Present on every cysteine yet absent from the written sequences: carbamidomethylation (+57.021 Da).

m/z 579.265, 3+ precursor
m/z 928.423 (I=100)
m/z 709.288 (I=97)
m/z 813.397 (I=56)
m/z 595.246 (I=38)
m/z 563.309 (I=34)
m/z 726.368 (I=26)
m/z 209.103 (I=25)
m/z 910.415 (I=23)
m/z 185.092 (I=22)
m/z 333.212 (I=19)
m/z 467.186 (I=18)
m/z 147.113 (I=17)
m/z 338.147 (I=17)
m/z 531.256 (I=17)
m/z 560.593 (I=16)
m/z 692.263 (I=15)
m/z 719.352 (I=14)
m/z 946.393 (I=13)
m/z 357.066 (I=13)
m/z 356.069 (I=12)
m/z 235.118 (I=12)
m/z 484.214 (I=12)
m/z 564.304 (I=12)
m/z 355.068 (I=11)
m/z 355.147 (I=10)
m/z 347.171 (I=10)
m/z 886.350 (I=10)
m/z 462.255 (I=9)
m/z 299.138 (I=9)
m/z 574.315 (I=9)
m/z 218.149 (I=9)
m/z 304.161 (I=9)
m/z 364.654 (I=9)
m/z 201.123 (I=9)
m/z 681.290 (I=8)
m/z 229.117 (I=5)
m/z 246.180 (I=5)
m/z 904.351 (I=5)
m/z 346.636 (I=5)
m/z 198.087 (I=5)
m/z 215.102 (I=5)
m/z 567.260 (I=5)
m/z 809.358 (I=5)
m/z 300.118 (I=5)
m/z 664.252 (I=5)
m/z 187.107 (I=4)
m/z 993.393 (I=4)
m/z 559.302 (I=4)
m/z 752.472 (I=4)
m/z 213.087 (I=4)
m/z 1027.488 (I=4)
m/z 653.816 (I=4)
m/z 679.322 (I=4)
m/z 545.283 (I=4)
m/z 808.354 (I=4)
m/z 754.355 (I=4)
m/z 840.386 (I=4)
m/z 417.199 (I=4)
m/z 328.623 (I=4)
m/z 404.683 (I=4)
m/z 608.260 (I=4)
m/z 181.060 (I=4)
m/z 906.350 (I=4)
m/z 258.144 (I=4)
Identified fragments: y1 at 147.11 | y2 at 246.18 | y3 at 333.21 | y4 at 462.26 | y5 at 563.31 | y6 at 726.37 | y7 at 813.40 | y8 at 928.42 | y9 at 1027.49 | b2 at 209.10 | b3 at 338.15 | b4 at 467.19 | b5 at 595.25 | b6 at 709.29 | b6 2+ at 355.15 | b7 at 808.35 | b7 2+ at 404.68 | y8-H2O at 910.42 | b6-NH3 at 692.26 | b6-NH3 2+ at 346.64 | b8-NH3 at 906.35 | b9-NH3 at 993.39 | a6 at 681.29 | int. SV at 187.11 | int. VD at 215.10 | int. TESV at 417.20
Proposed sequence: AHEEQNVDSYTESVK, secure, 99%
Modifications: none | Elemental formula: C72H110N20O30 | Bond coverage: 13 of 14 | Source protein: Alpha-soluble NSF attachment protein (NAPA, P54920) | Protein's organism: Homo sapiens | Measured neutral mass: 1734.773 Da

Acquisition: The origin of the sample is Homo sapiens. Conditions of this sample: strain: NB4; material: cells; medium: RPMI-1640; method: label-free nanoLC-MS/MS, Q Exactive, Top10 HCD. MS2 fragmentation method: HCD.